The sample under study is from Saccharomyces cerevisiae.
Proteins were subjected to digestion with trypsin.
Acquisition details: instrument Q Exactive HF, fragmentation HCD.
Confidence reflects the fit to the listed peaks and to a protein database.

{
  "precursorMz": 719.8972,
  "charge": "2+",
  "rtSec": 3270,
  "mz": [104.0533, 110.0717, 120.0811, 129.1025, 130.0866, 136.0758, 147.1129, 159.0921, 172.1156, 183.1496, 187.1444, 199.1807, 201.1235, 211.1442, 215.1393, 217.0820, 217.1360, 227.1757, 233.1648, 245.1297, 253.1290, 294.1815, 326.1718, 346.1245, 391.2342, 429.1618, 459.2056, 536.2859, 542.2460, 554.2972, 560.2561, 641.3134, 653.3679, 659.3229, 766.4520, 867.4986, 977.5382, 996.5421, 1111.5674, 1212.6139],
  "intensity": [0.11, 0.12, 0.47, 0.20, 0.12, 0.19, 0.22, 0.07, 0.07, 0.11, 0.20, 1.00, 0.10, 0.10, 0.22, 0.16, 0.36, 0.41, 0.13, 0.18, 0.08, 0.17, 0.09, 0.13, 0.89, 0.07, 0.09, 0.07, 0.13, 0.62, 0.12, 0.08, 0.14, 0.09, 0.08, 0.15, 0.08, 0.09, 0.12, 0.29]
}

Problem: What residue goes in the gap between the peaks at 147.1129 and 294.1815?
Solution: The two peaks differ by 147.0686; this matches phenylalanine (F), residue mass 147.0684.

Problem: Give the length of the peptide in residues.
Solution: Residue count: 12.

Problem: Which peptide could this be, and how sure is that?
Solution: ILTDETLVYPFK
Match confidence: very strong, 99%

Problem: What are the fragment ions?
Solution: 120.08 is immonium F, 129.10 is y1-H2O, 130.09 is y1-NH3, 136.08 is immonium Y, 147.11 is y1, 187.14 is internal-LT-CO, 199.18 is a2, 215.14 is internal-LT, 217.08 is internal-TD, 217.14 is internal-PF-CO, 227.18 is b2, 245.13 is internal-PF, 294.18 is y2, 346.12 is internal-TDE, 391.23 is y3, 459.21 is internal-LTDE, 536.29 is y4-H2O, 554.30 is y4, 653.37 is y5, 766.45 is y6, 867.50 is y7, 996.54 is y8, 1111.57 is y9, 1212.61 is y10

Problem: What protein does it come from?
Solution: Pentafunctional AROM polypeptide (ARO1, P08566), residues 398 to 409.

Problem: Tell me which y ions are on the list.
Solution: y1, y2, y3, y4, y5, y6, y7, y8, y9 and y10.

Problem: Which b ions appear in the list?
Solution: b2.

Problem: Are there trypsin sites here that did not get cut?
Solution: There are none.